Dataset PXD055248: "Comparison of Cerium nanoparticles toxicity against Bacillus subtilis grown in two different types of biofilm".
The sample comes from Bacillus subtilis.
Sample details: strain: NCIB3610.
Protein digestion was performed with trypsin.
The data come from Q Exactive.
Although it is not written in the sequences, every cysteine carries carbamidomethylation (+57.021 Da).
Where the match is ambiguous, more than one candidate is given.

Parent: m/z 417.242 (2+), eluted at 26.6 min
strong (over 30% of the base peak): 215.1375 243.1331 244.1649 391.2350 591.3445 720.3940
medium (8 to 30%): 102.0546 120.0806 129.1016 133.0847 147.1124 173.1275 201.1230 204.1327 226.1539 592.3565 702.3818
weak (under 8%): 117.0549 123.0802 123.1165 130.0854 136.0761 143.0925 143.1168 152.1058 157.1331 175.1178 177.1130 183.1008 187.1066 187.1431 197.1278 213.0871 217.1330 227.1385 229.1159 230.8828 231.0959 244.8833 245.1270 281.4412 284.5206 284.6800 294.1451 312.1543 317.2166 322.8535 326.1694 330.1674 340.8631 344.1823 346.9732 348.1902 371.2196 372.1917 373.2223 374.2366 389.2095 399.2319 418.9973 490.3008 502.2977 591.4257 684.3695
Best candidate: LETVFPK (confidence 99%)
Formula: C40H64N8O11; Monoisotopic mass: 832.4695 Da; Share of listed intensity explained: 81%; Backbone bonds with an ion: 6 of 6; Source protein: GTP cyclohydrolase 1 type 2 homolog (yqfO, P54472); Protein's organism: Bacillus subtilis; Observed mass: 832.469 Da; Stretches of unproven order: none
Peak annotations: y1 at 147.1124 | y2 at 244.1649 | y3 at 391.2350 | y4 at 490.3008 | y5 at 591.3445 | y6 at 720.3940 | b2 at 243.1331 | b3 at 344.1823 | y1-18 at 129.1016 | y1-17 at 130.0854 | y2-18 at 226.1539 | y2-17 at 227.1385 | y3-18 at 373.2223 | y6-18 at 702.3818 | b3-18 at 326.1694 | a2 at 215.1375 | int. TV-28 at 173.1275 | int. TV at 201.1230 | int. ET-18 at 213.0871 | int. FP-28 at 217.1330 | int. ET at 231.0959 | int. FP at 245.1270 | int. ETV-18 at 312.1543 | int. ETV at 330.1674 | int. TVF at 348.1902 | Imm-E at 102.0546 | Imm-F at 120.0806